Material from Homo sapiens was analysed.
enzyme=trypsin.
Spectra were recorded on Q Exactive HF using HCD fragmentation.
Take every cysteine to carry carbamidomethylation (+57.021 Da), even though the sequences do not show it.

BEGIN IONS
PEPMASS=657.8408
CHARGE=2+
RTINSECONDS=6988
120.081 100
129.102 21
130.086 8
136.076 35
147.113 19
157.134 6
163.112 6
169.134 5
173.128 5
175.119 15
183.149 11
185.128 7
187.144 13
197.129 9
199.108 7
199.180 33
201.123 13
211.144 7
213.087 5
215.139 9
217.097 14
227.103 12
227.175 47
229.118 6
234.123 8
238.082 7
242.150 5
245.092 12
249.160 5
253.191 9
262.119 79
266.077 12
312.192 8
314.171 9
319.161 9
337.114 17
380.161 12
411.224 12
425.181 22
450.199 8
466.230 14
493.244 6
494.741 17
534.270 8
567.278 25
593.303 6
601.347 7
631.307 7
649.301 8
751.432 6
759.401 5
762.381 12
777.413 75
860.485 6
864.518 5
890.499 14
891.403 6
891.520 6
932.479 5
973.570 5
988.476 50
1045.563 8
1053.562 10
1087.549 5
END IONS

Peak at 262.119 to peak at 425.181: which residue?
The gap comes to 163.062. The residue that fits is tyrosine (Y), residue mass 163.063.

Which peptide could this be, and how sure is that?
FNYLPITFGDK
Match confidence: secure
Runners-up: none in contention

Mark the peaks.
imm(F) (120.08), b2 (262.12), y7 (777.41), imm(Y) (136.08), y5 (567.28), b3 (425.18), y1-H2O (129.10), y1 (147.11), y8 (890.50), y4 (466.23), int. IT-CO (187.14), b2-NH3 (245.09), int. LP-CO (183.15), y9 (1053.56), int. IT-H2O (197.13), int. IT (215.14), y3 (319.16), y1-NH3 (130.09), a2 (234.12), int. PIT (312.19), int. LP (211.14), int. PITFGD (631.31), y7-H2O (759.40)

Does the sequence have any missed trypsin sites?
Count: 0.

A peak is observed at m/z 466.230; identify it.
m/z 466.230, ion y4, the last 4 residues (FGDK), charge 1+.

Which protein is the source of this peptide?
Stalled ribosome sensor GCN1 (GCN1, Q92616), residues 1760 to 1770.